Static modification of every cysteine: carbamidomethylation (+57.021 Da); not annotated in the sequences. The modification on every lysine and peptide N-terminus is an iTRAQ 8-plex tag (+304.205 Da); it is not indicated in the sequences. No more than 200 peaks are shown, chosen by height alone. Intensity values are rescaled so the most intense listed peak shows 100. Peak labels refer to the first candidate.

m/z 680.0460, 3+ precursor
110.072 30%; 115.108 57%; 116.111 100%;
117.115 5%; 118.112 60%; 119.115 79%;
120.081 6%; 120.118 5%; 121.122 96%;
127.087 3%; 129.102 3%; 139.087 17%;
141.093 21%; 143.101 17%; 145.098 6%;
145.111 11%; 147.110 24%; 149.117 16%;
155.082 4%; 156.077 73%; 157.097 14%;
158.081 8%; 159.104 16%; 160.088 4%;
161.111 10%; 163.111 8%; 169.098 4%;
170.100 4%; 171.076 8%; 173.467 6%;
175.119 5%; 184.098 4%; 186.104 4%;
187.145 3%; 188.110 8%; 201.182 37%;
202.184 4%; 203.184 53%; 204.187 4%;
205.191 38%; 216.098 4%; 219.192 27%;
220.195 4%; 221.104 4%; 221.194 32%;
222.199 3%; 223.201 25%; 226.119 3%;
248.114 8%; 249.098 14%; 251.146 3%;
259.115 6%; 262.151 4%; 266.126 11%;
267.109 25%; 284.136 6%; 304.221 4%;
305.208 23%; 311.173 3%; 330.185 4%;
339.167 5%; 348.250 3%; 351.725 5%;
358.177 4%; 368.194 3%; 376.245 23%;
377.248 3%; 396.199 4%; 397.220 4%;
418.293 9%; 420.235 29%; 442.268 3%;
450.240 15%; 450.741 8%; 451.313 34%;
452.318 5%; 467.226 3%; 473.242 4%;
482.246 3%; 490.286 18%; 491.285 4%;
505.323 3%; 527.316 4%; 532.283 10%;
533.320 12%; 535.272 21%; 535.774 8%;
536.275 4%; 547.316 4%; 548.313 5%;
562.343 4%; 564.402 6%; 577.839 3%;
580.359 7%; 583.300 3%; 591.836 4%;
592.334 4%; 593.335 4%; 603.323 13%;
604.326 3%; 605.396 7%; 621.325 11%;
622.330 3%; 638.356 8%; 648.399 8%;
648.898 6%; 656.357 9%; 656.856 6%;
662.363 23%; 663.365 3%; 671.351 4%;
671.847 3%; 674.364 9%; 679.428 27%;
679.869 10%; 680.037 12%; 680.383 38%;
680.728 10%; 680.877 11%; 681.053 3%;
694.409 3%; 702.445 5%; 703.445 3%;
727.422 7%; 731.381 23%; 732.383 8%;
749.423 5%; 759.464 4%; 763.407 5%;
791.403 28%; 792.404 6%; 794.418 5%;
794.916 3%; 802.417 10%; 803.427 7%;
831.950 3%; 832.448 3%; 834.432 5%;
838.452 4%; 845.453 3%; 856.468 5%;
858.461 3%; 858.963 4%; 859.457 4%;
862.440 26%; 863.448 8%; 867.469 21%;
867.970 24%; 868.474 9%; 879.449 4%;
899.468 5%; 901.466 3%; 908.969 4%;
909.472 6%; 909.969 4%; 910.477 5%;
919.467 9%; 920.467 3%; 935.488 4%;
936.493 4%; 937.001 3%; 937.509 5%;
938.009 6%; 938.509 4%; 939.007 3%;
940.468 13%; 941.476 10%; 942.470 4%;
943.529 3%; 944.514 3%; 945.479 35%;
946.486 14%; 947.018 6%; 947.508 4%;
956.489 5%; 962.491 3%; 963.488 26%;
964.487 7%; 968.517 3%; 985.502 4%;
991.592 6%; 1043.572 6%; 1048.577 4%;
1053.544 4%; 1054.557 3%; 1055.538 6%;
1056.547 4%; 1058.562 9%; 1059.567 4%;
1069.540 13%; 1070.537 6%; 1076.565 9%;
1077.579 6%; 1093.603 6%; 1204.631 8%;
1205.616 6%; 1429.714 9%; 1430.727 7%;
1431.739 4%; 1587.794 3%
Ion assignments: 116.11 [reporter ion], 121.12 [reporter ion], 119.12 [reporter ion], 118.11 [reporter ion], 115.11 [reporter ion], 451.31 [y1], 305.21 [intact tag], 376.25 [b1], 490.29 [b2], 603.32 [b3-H2O], 621.33 [b3], 674.36 [prec-NH3^3], 656.36 [b6^2], 727.42 [y3], 580.36 [y2], 656.86 [b6^2 isotope], 856.47 [y4], 120.12 [reporter ion], 452.32 [y1 isotope], 117.12 [reporter ion], 794.42 [b8^2], 527.32 [b4^2], 592.33 [b5^2 isotope], 591.84 [b5^2], 562.34 [y2-H2O], 985.50 [y5], 838.45 [y4-H2O], 604.33 [b3-H2O isotope], 832.45 [y8^2 isotope], 348.25 [a1], 831.95 [y8^2], 794.92 [b8^2 isotope], 622.33 [b3 isotope], 377.25 [b1 isotope], 1587.79 [b8]
Likeliest peptide: ANMKEEFEK, probability 90%
Formula: C69[13C]21H148N21[15N]3O26S; Mass error: -8.4 ppm; Share of listed intensity explained: 29%; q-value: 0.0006; Precursor neutral mass: 2037.116 Da

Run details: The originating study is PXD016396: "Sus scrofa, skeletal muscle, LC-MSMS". Origin (species): Sus scrofa domesticus. Experimental condition: run type: fraction series; strain: Duroc x Landrace x Large White crossbred; material: longissimus dorsi skeletal muscle; multiplexed diets: control (1.31% lysine), lysine deficiency (0.83% lysine), lysine rescue, pooled reference; fraction: 8. The protease used was trypsin. Instrument = Orbitrap Fusion; fragmentation = HCD.